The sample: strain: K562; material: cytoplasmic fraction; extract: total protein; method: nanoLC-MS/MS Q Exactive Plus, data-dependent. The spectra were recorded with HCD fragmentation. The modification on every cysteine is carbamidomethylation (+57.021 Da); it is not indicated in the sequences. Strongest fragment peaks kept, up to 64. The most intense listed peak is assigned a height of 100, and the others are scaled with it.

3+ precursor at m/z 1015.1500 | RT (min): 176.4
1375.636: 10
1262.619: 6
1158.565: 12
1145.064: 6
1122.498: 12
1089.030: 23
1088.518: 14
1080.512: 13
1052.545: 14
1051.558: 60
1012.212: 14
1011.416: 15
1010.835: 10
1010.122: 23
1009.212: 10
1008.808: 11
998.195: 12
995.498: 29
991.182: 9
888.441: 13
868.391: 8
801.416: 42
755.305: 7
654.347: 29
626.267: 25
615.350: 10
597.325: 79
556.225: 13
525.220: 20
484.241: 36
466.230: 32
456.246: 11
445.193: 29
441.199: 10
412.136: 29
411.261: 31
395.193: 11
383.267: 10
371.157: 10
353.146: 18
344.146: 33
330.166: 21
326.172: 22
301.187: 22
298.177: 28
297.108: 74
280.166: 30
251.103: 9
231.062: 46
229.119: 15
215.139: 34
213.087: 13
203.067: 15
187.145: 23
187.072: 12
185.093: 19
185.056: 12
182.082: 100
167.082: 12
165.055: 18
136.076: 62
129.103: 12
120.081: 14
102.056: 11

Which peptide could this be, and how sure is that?
1. ADPSLLGFSVNASSERLNMGEIETLDDY (99%)

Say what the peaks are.
102.056 (E immonium); 120.081 (F immonium); 136.076 (Y immonium); 167.082 (internal PS-H2O); 182.082 (y1); 185.093 (internal PS); 187.072 (b2); 187.145 (internal TL-CO); 203.067 (internal DD-CO); 213.087 (internal DP); 215.139 (internal TL); 229.119 (internal LD); 231.062 (internal DD); 280.166 (internal PSL-H2O); 297.108 (y2); 298.177 (internal PSL); 330.166 (internal TLD); 344.146 (internal LDD); 353.146 (b4-H2O); 371.157 (b4); 411.261 (internal PSLL); 412.136 (y3); 445.193 (internal TLDD); 456.246 (a5); 466.230 (b5-H2O); 484.241 (b5); 525.220 (y4); 597.325 (b6); 615.350 (internal PSLLGF); 626.267 (y5); 654.347 (b7); 755.305 (y6); 801.416 (b8); 868.391 (y7); 888.441 (b9); 995.498 (b19++); 1088.518 (b21++); 1145.064 (b22++)